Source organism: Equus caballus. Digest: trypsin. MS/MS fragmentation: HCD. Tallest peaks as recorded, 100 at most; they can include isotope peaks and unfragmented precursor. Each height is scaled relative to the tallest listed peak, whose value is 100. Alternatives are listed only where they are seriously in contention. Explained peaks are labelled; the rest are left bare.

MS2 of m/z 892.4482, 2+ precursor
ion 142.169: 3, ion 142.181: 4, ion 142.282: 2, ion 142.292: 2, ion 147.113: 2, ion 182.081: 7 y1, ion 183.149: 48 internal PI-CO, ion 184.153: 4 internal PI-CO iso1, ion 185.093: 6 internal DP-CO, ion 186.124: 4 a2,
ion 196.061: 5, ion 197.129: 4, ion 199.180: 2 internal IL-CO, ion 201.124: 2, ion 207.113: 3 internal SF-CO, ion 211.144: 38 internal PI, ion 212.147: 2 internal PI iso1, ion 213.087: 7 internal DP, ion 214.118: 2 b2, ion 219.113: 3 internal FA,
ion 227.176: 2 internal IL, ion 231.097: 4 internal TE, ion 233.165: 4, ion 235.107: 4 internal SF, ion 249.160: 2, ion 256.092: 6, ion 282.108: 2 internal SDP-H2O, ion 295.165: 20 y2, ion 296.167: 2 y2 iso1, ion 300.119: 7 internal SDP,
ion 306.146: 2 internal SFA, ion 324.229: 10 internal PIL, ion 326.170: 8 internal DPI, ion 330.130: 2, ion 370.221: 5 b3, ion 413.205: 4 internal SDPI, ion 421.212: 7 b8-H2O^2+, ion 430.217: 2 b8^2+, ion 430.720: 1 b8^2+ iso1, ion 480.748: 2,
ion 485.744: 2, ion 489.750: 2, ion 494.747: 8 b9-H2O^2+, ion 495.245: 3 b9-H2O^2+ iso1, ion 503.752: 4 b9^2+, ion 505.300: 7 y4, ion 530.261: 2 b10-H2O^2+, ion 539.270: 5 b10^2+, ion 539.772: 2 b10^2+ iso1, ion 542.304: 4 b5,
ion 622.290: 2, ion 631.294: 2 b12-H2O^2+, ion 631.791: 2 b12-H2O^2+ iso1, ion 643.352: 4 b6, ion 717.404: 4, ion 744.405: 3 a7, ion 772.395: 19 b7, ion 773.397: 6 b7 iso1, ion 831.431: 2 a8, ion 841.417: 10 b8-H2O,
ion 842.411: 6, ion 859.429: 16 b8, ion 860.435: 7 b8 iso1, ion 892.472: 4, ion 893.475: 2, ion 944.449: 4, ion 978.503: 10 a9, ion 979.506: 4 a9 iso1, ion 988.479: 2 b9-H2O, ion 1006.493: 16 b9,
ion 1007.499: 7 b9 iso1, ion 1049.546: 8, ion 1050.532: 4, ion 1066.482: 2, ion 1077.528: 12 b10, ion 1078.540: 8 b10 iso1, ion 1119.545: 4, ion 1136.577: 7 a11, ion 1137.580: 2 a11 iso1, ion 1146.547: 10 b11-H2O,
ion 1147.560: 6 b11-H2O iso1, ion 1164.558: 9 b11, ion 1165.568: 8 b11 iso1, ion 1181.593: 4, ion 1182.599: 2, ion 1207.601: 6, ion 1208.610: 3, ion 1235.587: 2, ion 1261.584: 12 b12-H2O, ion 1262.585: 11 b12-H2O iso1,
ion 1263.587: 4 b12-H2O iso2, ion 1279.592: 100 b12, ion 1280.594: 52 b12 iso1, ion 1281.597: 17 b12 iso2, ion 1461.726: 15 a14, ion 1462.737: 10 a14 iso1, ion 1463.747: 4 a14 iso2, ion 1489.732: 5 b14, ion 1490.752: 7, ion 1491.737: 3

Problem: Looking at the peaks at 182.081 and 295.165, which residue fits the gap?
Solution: The residue matching the gap of 113.084 is leucine or isoleucine (L/I), residue mass 113.084.

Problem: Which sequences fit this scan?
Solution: NVRTATESFASDPILY
Confidence: 0.99

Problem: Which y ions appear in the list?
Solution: y1, y2 and y4.

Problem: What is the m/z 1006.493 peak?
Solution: At m/z 1006.493 the ion is b9, which denotes the first 9 residues (NVRTATESF), charge 1+.

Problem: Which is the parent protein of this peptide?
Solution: Pyruvate kinase (PKM, A0A3Q2I196), residues 156 to 171.